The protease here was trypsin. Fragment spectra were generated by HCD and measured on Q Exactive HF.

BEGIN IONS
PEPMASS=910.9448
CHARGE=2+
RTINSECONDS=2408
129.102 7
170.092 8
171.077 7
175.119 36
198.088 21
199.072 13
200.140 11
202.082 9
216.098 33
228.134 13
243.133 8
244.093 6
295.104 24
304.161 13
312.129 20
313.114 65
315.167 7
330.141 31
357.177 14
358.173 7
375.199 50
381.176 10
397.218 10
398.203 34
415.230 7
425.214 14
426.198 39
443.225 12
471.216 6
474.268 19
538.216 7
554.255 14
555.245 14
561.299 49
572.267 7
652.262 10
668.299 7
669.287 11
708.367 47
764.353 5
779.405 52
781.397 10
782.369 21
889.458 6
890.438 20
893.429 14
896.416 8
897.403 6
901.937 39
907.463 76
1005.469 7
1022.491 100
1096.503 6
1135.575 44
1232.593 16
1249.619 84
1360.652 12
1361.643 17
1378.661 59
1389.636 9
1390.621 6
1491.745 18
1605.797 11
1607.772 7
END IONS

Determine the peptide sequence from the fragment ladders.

A neutral mass of 1819.875 Da follows from the precursor at m/z 910.9448 with charge 2+.

Reading from the C-terminal end, the y series starts at water plus a proton (19.018):
y1 175.119: +156.101 = R
y2 304.161: +129.042 = E
y3 375.199: +71.038 = A
y4 474.268: +99.069 = V
y5 561.299: +87.031 = S
y6 708.367: +147.068 = F
y7 779.405: +71.038 = A
y8 907.463: +128.058 = Q
y9 1022.491: +115.028 = D
y10 1135.575: +113.084 = L/I
y11 1249.619: +114.044 = N
y12 1378.661: +129.042 = E
y13 1491.745: +113.084 = L/I
y14 1605.797: +114.052 = N
Subtract the last y ion from the whole peptide (MH+): 215.09 = a mass that would fit N + T, or Q + S

b series, read from the N-terminus, starting from a proton (1.007):
b2 216.098: +215.091 = a mass that would fit N + T, or Q + S
b3 330.141: +114.043 = N
b4 443.225: +113.084 = L/I
b5 572.267: +129.042 = E

From these steps alone: [215.091 Da]NLENLDQAFSVAER. L stands for leucine or isoleucine, which have the same mass.

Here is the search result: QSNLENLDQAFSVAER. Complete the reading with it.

QS accounts for the 215.091 gap (calc. 215.091).
Calculated mass 1819.870 Da; observed 1819.875 Da.

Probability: 99%
Interpreted peaks: y9 1022.491; y11 1249.619; y8 907.463; b3-NH3 313.114; y12 1378.661; y7 779.405; y3 375.199; y5 561.299; y6 708.367; y10 1135.575; b4-NH3 426.198; p-H2O++ 901.937; y1 175.119; b2 216.098; b3 330.141; b7-NH3 782.369; b2-H2O 198.088; y8-NH3 890.438; b3-H2O 312.129; y4 474.268; y13 1491.745; y12-NH3 1361.643; y11-NH3 1232.593; NLE internal 357.177; b5-H2O 554.255; b5-NH3 555.245; b4-H2O 425.214; b2-NH3 199.072; NL internal 228.134; y2 304.161; y12-H2O 1360.652; b4 443.225; b6-NH3 669.287; NL-CO internal 200.140; y14 1605.797; SN internal 202.082; b8-H2O 896.416; LE internal 243.133; y9-NH3 1005.469; b5 572.267; a4 415.230; y3-NH3 358.173; SNL internal 315.167; b6-H2O 668.299; y8-H2O 889.458; b8-NH3 897.403; EN internal 244.093; NLEN internal 471.216